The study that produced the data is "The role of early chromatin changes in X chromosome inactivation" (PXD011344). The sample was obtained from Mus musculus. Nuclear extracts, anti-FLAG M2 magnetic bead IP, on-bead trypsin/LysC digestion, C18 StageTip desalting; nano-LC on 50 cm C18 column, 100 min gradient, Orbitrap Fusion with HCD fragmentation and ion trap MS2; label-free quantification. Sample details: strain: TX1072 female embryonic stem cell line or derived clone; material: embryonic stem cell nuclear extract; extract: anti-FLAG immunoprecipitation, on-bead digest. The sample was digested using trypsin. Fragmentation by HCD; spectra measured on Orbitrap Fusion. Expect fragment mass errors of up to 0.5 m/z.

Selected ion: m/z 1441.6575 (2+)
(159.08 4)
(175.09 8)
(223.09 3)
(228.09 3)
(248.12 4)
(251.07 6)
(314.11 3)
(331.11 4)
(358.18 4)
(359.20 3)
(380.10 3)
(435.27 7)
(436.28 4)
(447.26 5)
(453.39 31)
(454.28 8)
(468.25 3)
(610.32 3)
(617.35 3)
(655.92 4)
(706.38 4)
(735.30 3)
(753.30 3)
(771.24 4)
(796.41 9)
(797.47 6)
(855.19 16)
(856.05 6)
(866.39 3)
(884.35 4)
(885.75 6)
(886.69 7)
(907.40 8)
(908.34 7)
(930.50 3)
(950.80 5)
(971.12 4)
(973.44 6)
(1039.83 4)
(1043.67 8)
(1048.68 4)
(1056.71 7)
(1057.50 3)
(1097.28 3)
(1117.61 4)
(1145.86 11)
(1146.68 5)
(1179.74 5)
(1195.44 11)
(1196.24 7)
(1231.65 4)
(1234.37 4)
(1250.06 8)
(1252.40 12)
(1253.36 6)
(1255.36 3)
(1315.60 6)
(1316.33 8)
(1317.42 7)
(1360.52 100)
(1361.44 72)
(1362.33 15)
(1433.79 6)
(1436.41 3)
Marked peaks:
248.12 → y2 +TK
447.26 → y4 +AQ
610.32 → y5 +Y
796.41 → y6 +W
1056.71 → y18^2
1252.40 → y21^2 +FED
1316.33 → y22^2 +E
251.07 → b2 +SY
380.10 → b3 +E
771.24 → b6 +FED
884.35 → b7 +L
358.18 → y3-H2O
753.30 → b6-H2O
866.39 → b7-H2O
1195.44 → b10-NH3
223.09 → a2
159.08 → imm. W
797.47 → y6 13C
1196.24 → b10-NH3 13C
Call: SYEFEDLLQSSSENSRVDWYAQTK (prob. 90%)
Modifications: none
Calculated mass: 2881.3042 Da
Intensity explained: 20%
Protein: DENN domain-containing protein 2A (Dennd2a, Q8C4S8)
Location: 327-350
Taxon: Mus musculus
Neutral mass: 2881.300 Da